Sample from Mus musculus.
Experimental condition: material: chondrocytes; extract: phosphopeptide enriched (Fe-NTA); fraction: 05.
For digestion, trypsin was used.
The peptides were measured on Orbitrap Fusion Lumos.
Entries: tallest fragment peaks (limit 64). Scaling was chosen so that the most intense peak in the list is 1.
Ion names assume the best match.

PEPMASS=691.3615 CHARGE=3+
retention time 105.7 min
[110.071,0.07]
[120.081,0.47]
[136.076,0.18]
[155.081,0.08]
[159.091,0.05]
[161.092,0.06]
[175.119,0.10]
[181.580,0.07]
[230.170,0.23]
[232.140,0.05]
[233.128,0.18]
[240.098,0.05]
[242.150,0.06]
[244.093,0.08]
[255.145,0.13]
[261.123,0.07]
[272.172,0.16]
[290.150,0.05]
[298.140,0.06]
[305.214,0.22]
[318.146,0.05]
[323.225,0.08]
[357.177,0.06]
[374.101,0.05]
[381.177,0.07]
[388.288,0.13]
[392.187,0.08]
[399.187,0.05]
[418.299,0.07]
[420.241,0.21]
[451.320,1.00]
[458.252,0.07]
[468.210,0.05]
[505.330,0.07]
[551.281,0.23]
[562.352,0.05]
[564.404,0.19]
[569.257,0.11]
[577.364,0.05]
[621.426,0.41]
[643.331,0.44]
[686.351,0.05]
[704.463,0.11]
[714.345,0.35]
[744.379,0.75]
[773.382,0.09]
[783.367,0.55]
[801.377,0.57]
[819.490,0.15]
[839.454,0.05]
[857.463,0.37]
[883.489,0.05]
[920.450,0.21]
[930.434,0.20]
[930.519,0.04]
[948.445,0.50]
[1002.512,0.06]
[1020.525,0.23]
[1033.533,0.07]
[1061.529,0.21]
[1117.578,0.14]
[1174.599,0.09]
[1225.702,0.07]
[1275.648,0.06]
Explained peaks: 120.081 -> Imm-F | 136.076 -> Imm-Y | 242.150 -> LQ internal | 244.093 -> QD internal | 305.214 -> cleaved tag | 318.146 -> M(ox)GL internal | 357.177 -> LQD internal | 420.241 -> b1 | 451.320 -> y1 | 551.281 -> b2 | 564.404 -> y2 | 621.426 -> y3 | 686.351 -> a3 | 704.463 -> y4-CH4SO | 714.345 -> b3 | 773.382 -> a4 | 783.367 -> b4-H2O | 801.377 -> b4 | 819.490 -> y5-CH4SO | 883.489 -> y5 | 920.450 -> a5 | 930.434 -> b5-H2O | 948.445 -> b5 | 1033.533 -> a6 | 1061.529 -> b6
Assignment: (tmtpro)-DMYSFLQDM(ox)GLK(tmtpro)
Match confidence: 99%
Modifications: a TMTpro tag on the N-terminus, oxidation on M9 and a TMTpro tag on K12; Chemical formula: C80[13C]14H148N16[15N]4O27S2; Calculated monoisotopic mass: 2071.0615 Da; Explained intensity: 58%; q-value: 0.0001; Protein match: Alpha-2-macroglobulin (A2M, Q7SIH1); Precursor neutral mass: 2071.063 Da; Residues whose order the peaks leave open: D8-M9